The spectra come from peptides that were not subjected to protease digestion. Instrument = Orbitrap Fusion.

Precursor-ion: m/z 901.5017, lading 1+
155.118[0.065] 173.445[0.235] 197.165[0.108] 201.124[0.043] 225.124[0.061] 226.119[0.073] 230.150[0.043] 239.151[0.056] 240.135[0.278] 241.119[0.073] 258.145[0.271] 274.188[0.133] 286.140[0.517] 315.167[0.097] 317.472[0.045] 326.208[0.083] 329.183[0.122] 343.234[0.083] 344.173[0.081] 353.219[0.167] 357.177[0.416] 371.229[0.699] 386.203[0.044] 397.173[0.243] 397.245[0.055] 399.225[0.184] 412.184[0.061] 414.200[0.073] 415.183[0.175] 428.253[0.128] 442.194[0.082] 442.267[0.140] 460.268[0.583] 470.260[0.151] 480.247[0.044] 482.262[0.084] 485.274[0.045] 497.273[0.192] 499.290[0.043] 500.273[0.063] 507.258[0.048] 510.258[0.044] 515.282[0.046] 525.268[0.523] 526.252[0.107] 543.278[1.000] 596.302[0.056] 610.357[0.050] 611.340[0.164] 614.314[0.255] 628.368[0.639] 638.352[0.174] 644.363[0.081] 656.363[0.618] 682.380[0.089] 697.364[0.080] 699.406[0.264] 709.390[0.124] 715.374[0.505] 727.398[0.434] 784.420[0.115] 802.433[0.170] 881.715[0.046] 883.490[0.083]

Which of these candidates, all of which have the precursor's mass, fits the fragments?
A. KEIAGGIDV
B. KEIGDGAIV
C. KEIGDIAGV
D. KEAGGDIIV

Option C, KEIGDIAGV. Looking at matched b and y ions, we get 6 for A, 6 for B, 8 for C and 5 for D.

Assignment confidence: 0.99
Labelled peaks:
a2 230.150
b2 258.145
int(IGD) 286.140
a3 343.234
int(GDIA) 357.177
b3 371.229
int(IGDI) 399.225
int(EIGD) 415.183
b4 428.253
a5 515.282
b5-H2O 525.268
b5-NH3 526.252
b5 543.278
a6 628.368
b6-H2O 638.352
y7 644.363
b6 656.363
a7 699.406
b7-H2O 709.390
b7 727.398
b8 784.420
precursor-H2O 883.490